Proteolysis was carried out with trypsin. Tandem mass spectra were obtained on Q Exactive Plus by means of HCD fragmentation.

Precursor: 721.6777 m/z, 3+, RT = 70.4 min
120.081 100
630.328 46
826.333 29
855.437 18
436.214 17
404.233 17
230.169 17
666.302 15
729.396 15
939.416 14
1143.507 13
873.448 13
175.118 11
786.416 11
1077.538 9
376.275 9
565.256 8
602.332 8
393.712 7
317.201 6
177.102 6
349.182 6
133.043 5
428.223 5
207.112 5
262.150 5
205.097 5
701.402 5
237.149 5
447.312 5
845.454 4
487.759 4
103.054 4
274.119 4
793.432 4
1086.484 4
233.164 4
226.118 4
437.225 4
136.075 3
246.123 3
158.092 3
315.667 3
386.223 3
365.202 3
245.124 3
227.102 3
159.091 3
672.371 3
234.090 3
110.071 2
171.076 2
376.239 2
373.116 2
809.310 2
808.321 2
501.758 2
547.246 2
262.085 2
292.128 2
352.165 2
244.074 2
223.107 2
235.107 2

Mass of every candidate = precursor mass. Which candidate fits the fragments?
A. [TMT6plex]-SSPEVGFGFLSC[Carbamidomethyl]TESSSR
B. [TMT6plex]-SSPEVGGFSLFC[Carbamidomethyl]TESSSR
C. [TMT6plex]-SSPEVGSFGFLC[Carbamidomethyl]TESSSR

Choice C, [TMT6plex]-SSPEVGSFGFLC[Carbamidomethyl]TESSSR. Matched b and y ion counts: 12 for A, 14 for B and 17 for C.

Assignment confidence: very high
Marked peaks: y1 = 175.12; y2 = 262.15; y3 = 349.18; y4 = 436.21; y5 = 565.26; y6 = 666.30; y7 = 826.33; y8 = 939.42; y9 = 1086.48; y10 = 1143.51; b1 = 317.20; b2 = 404.23; b4 = 630.33; b5 = 729.40; b6 = 786.42; b7 = 873.45; b9 = 1077.54; y1-NH3 = 158.09; y2-NH3 = 245.12; y5-H2O = 547.25; y7-H2O = 808.32; y7-NH3 = 809.31; b2-H2O = 386.22; b7-H2O = 855.44; a2 = 376.24; a4 = 602.33; a5 = 701.40; a7 = 845.45; int FG-CO = 177.10; int FG = 205.10; int SF-CO = 207.11; int PE = 227.10; int C[Carbamidomethyl]T-CO = 234.09; int SF = 235.11; int C[Carbamidomethyl]T-H2O = 244.07; int C[Carbamidomethyl]T = 262.09; int LC[Carbamidomethyl] = 274.12; int GSF = 292.13; int FGF = 352.17; imm F = 120.08; imm C(cam) = 133.04; whole tag = 230.17